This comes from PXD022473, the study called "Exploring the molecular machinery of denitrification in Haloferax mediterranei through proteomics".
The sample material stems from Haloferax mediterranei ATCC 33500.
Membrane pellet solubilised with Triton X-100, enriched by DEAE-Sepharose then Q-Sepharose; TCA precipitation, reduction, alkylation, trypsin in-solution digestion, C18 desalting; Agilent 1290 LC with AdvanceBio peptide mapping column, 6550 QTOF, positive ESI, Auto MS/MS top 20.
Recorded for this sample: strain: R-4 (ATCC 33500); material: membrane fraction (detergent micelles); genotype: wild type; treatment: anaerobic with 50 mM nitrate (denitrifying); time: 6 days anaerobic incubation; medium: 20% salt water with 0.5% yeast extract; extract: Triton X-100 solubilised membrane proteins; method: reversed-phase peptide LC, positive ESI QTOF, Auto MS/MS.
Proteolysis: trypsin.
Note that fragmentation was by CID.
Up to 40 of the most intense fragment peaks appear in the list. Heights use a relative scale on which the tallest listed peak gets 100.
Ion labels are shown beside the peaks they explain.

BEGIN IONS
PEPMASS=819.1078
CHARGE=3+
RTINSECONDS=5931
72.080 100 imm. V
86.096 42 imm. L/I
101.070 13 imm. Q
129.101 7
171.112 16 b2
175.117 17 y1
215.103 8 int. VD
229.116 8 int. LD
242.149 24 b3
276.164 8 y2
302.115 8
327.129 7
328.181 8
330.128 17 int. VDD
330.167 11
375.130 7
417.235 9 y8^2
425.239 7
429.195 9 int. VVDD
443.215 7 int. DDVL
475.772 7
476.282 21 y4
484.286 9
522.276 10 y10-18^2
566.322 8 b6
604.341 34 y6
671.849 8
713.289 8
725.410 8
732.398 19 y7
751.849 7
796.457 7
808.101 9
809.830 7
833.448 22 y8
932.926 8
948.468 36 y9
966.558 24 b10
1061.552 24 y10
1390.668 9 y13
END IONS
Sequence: VAAPLNTSLVVDDVLDTQGASLTR, 99%
Mods: none | Elemental formula: C105H179N29O38 | Calculated monoisotopic mass: 2454.2966 Da | Explained intensity: 79% | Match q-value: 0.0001 | Neutral mass: 2454.302 Da